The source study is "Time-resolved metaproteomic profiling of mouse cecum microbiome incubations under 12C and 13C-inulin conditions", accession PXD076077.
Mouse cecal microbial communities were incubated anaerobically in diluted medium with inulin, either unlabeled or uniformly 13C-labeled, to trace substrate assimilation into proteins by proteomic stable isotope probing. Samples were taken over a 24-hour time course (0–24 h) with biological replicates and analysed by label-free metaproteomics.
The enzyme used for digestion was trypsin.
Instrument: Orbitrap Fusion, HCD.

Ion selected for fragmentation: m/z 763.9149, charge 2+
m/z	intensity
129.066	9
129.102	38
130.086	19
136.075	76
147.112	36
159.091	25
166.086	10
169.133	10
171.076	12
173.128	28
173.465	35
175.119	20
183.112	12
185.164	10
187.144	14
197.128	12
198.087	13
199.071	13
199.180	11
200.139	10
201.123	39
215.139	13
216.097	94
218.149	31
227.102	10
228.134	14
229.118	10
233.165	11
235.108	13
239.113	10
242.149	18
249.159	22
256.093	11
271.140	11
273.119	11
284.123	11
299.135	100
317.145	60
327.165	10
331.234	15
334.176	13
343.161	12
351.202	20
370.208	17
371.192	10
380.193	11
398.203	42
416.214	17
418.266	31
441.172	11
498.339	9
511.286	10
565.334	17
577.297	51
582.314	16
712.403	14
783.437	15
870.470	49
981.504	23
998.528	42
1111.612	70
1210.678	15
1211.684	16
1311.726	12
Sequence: TNTVLQSAFFSIAK [secure, 99%]
PTMs: none
Mass error: +0.8 ppm
Backbone bonds with an ion: 12 of 13
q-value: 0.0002
Observed mass: 1525.815 Da
Residues the ladder does not order: T1-N2
Ion assignments: b(3)-H2O (299.135); b(2) (216.097); y(10) (1111.612); b(3) (317.145); y(8) (870.470); y(9) (998.528); b(4)-H2O (398.203); y(2)-NH3 (201.123); y(1)-H2O (129.102); y(1) (147.112); y(4) (418.266); y(2) (218.149); y(9)-NH3 (981.504); y(1)-NH3 (130.086); int. LQ (242.149); y(5) (565.334); b(4) (416.214); y(11) iso1 (1211.684); y(11) (1210.678); y(3) (331.234); y(7) (783.437); y(6) (712.403); int. FS (235.108); b(2)-NH3 (199.071); b(2)-H2O (198.087); y(12) (1311.726); y(2)-H2O (200.139); b(5)-H2O (511.286)